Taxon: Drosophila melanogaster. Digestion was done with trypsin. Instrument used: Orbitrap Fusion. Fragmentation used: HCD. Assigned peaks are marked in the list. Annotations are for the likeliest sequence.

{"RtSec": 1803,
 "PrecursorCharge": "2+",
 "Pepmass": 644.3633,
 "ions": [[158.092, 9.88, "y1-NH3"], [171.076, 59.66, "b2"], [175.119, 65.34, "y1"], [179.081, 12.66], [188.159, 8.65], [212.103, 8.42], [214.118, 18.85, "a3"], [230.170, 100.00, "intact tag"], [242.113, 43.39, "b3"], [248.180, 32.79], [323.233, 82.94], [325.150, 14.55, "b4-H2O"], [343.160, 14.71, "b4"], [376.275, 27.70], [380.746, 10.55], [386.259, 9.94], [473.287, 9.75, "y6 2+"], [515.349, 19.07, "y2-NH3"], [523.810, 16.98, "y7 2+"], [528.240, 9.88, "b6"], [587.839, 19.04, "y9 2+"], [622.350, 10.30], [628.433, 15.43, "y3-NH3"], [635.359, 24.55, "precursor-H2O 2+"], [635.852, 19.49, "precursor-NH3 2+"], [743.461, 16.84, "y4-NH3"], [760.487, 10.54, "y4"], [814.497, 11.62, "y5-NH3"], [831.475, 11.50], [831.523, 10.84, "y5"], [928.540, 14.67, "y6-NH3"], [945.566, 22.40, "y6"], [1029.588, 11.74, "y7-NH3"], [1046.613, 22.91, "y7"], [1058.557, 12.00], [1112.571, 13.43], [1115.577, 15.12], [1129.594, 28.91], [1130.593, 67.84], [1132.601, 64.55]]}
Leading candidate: (+42.01)-AGATNADIK(+229.16)R
Certainty: 0.99
Modified residues: acetylation on the N-terminus and a TMT 6/10/11-plex tag on K9 | Elemental formula: C51[13C]4H95N16[15N]O18 | Calculated mass: 1286.7146 Da | Intensity explained: 58% | Bonds covered: 7 of 9 | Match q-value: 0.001 | Order taken from the database: D7-K9